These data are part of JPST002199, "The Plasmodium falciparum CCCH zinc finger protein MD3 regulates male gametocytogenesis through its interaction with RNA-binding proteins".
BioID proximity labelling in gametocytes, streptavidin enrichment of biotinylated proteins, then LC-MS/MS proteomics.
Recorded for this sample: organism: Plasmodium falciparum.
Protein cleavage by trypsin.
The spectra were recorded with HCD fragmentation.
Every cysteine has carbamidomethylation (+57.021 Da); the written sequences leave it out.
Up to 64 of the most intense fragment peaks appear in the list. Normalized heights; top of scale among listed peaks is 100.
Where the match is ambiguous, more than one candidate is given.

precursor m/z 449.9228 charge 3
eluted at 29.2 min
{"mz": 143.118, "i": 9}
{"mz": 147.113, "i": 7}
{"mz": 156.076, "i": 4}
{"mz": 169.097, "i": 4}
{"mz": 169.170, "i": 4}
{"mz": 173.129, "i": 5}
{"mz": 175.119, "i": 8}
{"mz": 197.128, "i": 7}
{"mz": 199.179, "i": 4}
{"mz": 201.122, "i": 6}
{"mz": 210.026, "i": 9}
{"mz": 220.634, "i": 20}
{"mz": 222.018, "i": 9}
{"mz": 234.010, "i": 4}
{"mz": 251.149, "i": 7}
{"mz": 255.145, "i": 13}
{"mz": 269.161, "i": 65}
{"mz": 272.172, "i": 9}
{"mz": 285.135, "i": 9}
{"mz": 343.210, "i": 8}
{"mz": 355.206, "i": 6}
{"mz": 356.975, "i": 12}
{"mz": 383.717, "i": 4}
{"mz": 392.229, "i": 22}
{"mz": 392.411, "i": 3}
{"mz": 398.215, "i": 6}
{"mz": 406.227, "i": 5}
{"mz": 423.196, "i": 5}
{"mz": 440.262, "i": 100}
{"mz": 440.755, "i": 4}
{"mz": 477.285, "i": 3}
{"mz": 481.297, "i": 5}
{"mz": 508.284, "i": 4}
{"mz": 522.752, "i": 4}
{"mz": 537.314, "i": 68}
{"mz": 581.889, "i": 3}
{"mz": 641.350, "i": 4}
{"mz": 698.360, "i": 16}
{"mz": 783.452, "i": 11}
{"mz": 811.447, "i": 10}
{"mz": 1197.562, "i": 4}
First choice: KFHLDGIPPAPR
Confidence in the match: 0.99
Chemical formula: C63H98N18O15; Calculated mass: 1346.7459 Da; Mass error: +0.5 ppm; Peptide ends: one end was not made by the enzyme; Order taken from the database: K1-G6
Assignments: 169.097: internal PA, 175.119: y1+, 220.634: y4++, 251.149: internal HL, 255.145: y2-NH3+, 269.161: y5++, 272.172: y2+, 285.135: internal FH, 343.210: y3+, 406.227: b7++, 423.196: internal HLDG, 440.262: y4+, 537.314: y5+, 698.360: b6+, 783.452: a7+, 811.447: b7+